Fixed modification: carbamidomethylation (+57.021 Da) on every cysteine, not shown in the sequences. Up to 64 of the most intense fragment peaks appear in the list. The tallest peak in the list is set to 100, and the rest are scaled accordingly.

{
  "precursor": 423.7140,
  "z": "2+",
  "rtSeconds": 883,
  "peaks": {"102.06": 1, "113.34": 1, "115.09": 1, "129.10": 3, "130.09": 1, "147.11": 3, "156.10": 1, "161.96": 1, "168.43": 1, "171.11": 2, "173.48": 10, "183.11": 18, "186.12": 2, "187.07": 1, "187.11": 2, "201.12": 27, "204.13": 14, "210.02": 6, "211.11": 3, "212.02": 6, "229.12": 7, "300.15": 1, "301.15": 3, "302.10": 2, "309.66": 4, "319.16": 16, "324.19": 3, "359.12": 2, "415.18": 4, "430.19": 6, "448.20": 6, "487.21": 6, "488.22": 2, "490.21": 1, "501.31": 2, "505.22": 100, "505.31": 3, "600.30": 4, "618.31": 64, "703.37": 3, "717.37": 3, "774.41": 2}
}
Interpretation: EVLGEDGK - confident
PTMs: none
Mass error: +0.5 ppm
Share of listed intensity explained: 83%
From protein: Pyruvate kinase (pyk1, B6K173)
Location: 233-240
Species: Schizosaccharomyces japonicus
Measured neutral mass: 845.413 Da
Residues the ladder does not order: none
Identified fragments: 102.06 -> a1, 129.10 -> y1-H2O, 130.09 -> y1-NH3, 147.11 -> y1, 171.11 -> int LG, 186.12 -> y2-H2O, 187.07 -> int GE, 187.11 -> y2-NH3, 201.12 -> a2, 204.13 -> y2, 211.11 -> b2-H2O, 229.12 -> b2, 300.15 -> int LGE, 301.15 -> y3-H2O, 302.10 -> int GED, 309.66 -> y6²⁺, 319.16 -> y3, 324.19 -> b3-H2O, 359.12 -> int GEDG, 415.18 -> int LGED, 430.19 -> y4-H2O, 448.20 -> y4, 487.21 -> y5-H2O, 505.22 -> y5, 600.30 -> y6-H2O, 618.31 -> y6, 717.37 -> y7

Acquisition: Organism: Schizosaccharomyces japonicus. Conditions of this sample: material: vegetative cells; genotype: parental strain (untagged); treatment: no bait (parental control); extract: streptavidin enrichment of biotinylated proteins. Protein digestion was performed with trypsin. Instrument and fragmentation method: Orbitrap Fusion, HCD.